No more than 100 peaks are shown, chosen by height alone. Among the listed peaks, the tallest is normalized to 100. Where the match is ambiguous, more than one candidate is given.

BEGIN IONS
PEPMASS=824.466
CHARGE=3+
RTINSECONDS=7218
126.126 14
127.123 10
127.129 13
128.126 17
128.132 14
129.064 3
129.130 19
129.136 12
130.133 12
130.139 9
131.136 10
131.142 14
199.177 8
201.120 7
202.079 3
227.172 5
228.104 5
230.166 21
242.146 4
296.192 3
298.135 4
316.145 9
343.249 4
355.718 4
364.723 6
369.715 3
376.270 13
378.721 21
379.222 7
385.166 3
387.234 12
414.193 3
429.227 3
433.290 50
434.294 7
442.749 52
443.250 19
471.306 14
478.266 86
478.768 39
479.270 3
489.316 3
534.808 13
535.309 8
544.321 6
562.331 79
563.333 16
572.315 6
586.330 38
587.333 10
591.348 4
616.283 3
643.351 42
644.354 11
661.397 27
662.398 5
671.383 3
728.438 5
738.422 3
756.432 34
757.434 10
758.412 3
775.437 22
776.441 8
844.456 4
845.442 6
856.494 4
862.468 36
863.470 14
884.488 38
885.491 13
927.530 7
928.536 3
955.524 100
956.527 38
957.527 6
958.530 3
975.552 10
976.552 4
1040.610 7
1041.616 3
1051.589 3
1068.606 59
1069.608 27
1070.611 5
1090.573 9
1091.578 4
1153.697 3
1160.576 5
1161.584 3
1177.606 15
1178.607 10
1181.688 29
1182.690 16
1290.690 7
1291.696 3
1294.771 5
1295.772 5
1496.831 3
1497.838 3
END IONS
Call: [+229.1629]-LQN[+0.9840]GLQALLISDLSNVEGK[+229.1629]
Estimated confidence: 0.99
Modified residues: a TMT 6/10/11-plex tag on the N-terminus, deamidation on N3 and a TMT 6/10/11-plex tag on K19; Formula: C103[13C]8H189N25[15N]2O35; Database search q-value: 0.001; Protein: Nardilysin (Nrdc, Q8BHG1); Measured neutral mass: 2470.376 Da
Assignments: b7 (955.524), y3 (562.331), b8 (1068.606), y2 (433.290), b4 (643.351), b3 (586.330), b7 M+1 (956.527), b6 (884.488), y6 (862.468), b5 (756.432), b9 (1181.688), b8 M+1 (1069.608), y4 (661.397), y5 (775.437), cleaved tag (230.166), tag reporter (129.130), tag reporter (128.126), y3 M+1 (563.333), b9 M+1 (1182.690), y9 (1177.606), tag reporter (128.132), y6 M+1 (863.470), tag reporter (131.142), b2 (471.306), tag reporter (126.126), y1 (376.270), tag reporter (127.129), b6 M+1 (885.491), tag reporter (129.136), tag reporter (130.133), b4 M+1 (644.354), y9 M+1 (1178.607), y7 (975.552), tag reporter (131.136), tag reporter (127.123), b3 M+1 (587.333), b5 M+1 (757.434), tag reporter (130.139), y8 (1090.573), int(ISD) (316.145), y5 M+1 (776.441), int(LL-CO) (199.177), a7 (927.530), y10 (1290.690), y2 M+1 (434.294), a8 (1040.610), int(IS) (201.120), y3-H2O (544.321), y6-NH3 (845.442), b7 M+2 (957.527), int(LL) (227.172), a5 (728.438), y4 M+1 (662.398), b10 (1294.771), y9-NH3 (1160.576), b8 M+2 (1070.611), b10 M+1 (1295.772), int(LQ) (242.146), y8 M+1 (1091.578), a6 (856.494), y7 M+1 (976.552), b1 (343.249), int(ISD-H2O) (298.135), y6-H2O (844.456), y5-NH3 (758.412), b7 M+3 (958.530), y9-NH3 M+1 (1161.584), int(SN) (202.079), int(LISD) (429.227), a8 M+1 (1041.616), b12 M+1 (1497.838), a9 (1153.697), int(QN[+0.9840]GL) (414.193), a7 M+1 (928.536), y10 M+1 (1291.696), b5-H2O (738.422), b12 (1496.831), b8-NH3 (1051.589)

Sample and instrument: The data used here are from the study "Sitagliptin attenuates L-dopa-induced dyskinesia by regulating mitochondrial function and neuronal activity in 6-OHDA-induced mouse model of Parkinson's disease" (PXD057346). Sample organism: Mus musculus. Sample conditions: run type: fraction series; material: striatum; mixed conditions: vehicle + L-dopa and sitagliptin + L-dopa; fraction: fraction 11. The enzyme used for digestion was trypsin. Instrument: Orbitrap Exploris 240 (fragmentation by HCD).